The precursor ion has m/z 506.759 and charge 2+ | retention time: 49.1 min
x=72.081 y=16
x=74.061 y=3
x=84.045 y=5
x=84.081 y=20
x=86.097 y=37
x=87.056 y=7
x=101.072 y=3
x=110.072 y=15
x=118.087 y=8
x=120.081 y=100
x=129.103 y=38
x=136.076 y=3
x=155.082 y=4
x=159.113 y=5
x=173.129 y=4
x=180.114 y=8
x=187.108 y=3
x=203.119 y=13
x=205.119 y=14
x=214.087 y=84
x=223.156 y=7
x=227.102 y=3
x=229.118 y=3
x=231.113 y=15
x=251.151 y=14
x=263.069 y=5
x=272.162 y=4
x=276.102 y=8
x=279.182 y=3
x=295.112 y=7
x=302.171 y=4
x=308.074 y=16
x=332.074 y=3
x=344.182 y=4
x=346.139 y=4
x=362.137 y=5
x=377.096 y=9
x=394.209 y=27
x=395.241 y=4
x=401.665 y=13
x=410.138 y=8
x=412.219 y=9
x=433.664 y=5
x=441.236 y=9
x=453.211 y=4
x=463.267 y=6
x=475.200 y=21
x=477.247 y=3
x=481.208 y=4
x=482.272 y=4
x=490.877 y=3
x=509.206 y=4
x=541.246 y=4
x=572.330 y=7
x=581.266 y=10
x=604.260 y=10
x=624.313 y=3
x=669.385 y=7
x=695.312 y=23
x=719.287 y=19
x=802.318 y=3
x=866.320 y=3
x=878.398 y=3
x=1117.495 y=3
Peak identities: y(1) +V (118.087), y(2) +S (205.119), b(2) +HL (251.151), b(4) +SD (453.211), b(5) +Q (581.266), b(6) +N (695.312), y(2)-H2O (187.108), b(8)-NH3 (878.398), a(2) (223.156), V immonium (72.081), Q-NH3 immonium (84.045), L/I immonium (86.097), N immonium (87.056), Q immonium (101.072), H immonium (110.072)
Sequence: HLSDQNLSV (prob. 0.99)
Elemental formula: C42H69N13O16 | Calculated mass: 1011.4985 Da | Intensity explained: 23% | Bond coverage: 6 of 8 | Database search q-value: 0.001

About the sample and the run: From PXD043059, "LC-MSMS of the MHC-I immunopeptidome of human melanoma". The specimen is from Homo sapiens. Recorded for this sample: extract: MHC class I immunoprecipitated peptides. Keep in mind that nobody digested this sample with a protease before measuring it. Instrument used: orbitrap.